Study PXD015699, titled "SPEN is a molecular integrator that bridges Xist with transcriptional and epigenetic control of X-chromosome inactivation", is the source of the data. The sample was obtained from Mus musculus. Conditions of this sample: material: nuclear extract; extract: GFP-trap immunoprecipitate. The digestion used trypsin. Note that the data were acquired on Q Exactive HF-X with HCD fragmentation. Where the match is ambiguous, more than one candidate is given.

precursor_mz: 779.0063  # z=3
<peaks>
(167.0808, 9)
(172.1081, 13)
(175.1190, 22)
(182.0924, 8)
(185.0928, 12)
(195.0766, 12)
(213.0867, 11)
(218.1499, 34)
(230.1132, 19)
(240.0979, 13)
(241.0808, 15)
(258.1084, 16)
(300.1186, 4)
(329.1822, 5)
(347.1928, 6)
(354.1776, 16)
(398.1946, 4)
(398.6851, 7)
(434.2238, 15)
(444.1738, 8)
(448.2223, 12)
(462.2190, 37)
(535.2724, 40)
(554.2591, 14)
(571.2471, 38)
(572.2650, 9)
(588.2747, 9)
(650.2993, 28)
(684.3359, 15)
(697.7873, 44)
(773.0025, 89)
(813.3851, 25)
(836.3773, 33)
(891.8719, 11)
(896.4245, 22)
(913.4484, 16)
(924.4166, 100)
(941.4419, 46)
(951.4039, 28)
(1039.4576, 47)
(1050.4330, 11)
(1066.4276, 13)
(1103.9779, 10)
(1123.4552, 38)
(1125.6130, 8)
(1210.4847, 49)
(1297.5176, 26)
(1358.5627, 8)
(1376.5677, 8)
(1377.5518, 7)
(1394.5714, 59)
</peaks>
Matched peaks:
y2: 218.1499
y3: 347.1928
y4: 434.2238
y5: 535.2724
y6: 650.2993
y7: 836.3773
y8: 951.4039
y9: 1066.4276
y10: 1123.4552
y11: 1210.4847
y12: 1297.5176
y13: 1394.5714
y13(2+): 697.7873
y20(2+): 1039.4576
y21(2+): 1103.9779
b2: 258.1084
b5: 588.2747
b8: 813.3851
b9: 941.4419
y3-18: 329.1822
y13-18: 1376.5677
y13-17: 1377.5518
b2-18: 240.0979
b2-17: 241.0808
b5-17: 571.2471
b8-18(2+): 398.1946
b8-17(2+): 398.6851
b9-17: 924.4166
b9-18(2+): 462.2190
b11-18(2+): 554.2591
b17-18(2+): 891.8719
b20-18(2+): 1050.4330
a2: 230.1132
a9: 913.4484
precursor-18(3+): 773.0025
int. PS-18: 167.0808
int. PS: 185.0928
int. PGAQ: 354.1776
int. PSSGD: 444.1738
What it could be:
#1 QESSRPGAQPSSGDDWDTSEAK, very high
Modified residues: none
Mass error: -1.1 ppm
Matched intensity: 88%
Bonds covered: 16 of 21
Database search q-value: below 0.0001
Species: Mus musculus
Order not fixed by the main ion series: S3-R5, P6-A8, A21-K22